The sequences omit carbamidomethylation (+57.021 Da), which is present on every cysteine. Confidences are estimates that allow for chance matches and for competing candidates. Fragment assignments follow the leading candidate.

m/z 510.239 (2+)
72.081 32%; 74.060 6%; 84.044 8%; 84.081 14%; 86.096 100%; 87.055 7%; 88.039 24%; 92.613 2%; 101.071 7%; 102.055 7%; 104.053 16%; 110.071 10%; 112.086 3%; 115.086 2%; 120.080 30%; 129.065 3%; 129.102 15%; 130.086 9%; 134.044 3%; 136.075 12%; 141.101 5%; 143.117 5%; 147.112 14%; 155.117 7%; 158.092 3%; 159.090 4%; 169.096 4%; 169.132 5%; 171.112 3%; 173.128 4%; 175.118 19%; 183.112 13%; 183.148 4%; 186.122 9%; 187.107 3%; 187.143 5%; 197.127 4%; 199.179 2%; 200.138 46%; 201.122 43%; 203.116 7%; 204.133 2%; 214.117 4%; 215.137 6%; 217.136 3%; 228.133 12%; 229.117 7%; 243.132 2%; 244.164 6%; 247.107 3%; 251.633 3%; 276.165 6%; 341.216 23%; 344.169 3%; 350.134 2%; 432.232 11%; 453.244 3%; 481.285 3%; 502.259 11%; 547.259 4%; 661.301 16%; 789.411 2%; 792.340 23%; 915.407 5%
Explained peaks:
- 175.118: y1 +R
- 432.232: y3 +AW
- 547.259: y4 +D
- 661.301: y5 +N
- 792.340: y6 +M
- 228.133: b2 +NL
- 158.092: y1-NH3
- 344.169: y2-NH3
- 87.055: a1
- 200.138: a2
- 86.096: imm(L/I)
- 88.039: imm(D)
- 104.053: imm(M)
- 112.086: imm(R-NH3)
- 159.090: imm(W)
Interpretation: NLMNDAWR, very high, 99%
Calculated monoisotopic mass: 1018.4654 Da
Intensity explained: 43%
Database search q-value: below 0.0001
Protein match: Insulin-degrading enzyme (IDE, A0A671UB15)
Position in protein: 190-197
Observed mass: 1018.463 Da
Residues whose order the peaks leave open: N1-L2, A6-W7

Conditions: The sample derives from Sparus aurata. Recorded for this sample: material: skin mucus; treatment: repeated net-handling. The proteins were cleaved with trypsin. Spectra were acquired on Q Exactive.